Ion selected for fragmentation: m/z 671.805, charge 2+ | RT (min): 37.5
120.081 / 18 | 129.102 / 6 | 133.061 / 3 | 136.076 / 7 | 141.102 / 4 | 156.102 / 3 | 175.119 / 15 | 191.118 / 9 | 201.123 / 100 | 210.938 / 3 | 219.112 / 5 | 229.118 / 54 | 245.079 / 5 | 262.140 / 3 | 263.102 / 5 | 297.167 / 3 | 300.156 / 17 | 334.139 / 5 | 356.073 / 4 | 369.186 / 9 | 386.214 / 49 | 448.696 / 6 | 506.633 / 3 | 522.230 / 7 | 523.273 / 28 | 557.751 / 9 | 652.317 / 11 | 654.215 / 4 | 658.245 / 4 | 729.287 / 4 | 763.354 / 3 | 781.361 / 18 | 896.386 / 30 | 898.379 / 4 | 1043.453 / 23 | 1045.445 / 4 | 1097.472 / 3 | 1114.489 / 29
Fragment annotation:
ion	m/z
y1 +R	175.119
y3 +PN	386.214
y4 +H	523.273
y5 +E	652.317
y6 +E	781.361
y7 +D	896.386
y7²⁺	448.696
y8 +F	1043.453
y8²⁺	522.230
y9 +A	1114.489
y9²⁺	557.751
b2 +DI	229.118
b3 +A	300.156
y3-NH3	369.186
y6-H2O	763.354
y9-NH3	1097.472
a2	201.123
internal AF-CO	191.118
internal AF	219.112
internal DE	245.079
internal FD	263.102
internal AFD	334.139
immonium F	120.081
Candidates:
1. DIAFDEEHPNR (confident)
Modified residues: none
Elemental formula: C57H83N17O21
Theoretical neutral mass: 1341.5949 Da
Share of listed intensity explained: 89%
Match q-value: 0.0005
Neutral mass: 1341.595 Da
Order not shown by the fragments: D1-I2, P9-N10

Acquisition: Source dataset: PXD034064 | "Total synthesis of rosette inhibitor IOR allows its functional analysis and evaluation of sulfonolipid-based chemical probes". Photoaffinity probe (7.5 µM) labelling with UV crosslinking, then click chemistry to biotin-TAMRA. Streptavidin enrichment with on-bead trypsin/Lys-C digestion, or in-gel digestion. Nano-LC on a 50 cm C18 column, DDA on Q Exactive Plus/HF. The sample was digested using trypsin.